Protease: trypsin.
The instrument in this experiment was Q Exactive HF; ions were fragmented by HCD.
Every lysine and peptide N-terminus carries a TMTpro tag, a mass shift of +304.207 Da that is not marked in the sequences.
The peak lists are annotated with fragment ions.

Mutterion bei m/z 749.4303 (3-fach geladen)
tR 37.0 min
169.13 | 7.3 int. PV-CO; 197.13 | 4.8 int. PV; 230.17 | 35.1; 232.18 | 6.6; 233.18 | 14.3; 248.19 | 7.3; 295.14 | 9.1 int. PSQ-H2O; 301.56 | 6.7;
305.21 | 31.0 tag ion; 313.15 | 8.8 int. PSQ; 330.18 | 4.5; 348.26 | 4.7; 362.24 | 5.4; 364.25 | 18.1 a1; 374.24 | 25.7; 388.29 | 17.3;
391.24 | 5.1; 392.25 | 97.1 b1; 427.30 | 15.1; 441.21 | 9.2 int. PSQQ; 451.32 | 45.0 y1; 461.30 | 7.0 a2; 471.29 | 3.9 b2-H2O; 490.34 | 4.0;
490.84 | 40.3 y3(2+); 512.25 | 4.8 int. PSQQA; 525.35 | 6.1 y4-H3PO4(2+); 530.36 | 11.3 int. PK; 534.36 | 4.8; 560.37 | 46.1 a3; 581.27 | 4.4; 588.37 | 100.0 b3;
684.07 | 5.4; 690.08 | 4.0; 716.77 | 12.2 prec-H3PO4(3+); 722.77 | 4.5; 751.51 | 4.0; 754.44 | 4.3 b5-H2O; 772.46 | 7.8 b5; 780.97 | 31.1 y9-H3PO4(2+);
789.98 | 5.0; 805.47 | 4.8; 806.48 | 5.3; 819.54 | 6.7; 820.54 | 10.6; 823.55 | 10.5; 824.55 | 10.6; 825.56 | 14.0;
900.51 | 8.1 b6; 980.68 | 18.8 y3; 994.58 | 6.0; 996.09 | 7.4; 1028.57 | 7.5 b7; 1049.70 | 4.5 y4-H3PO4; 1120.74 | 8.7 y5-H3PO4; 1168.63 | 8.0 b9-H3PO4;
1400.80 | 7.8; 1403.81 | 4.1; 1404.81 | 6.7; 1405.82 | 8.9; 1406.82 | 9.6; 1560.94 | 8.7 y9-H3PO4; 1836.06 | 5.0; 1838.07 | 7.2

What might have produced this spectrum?
SPVPSQQAS[Phospho]PKK
Probability: 99%

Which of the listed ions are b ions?
b1, b3, b5, b6 and b7.

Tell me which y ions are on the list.
y1 and y3.

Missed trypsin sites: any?
After K11; 1 in total.

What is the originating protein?
Protein piccolo (Pclo, Q9QYX7), residues 617 to 628.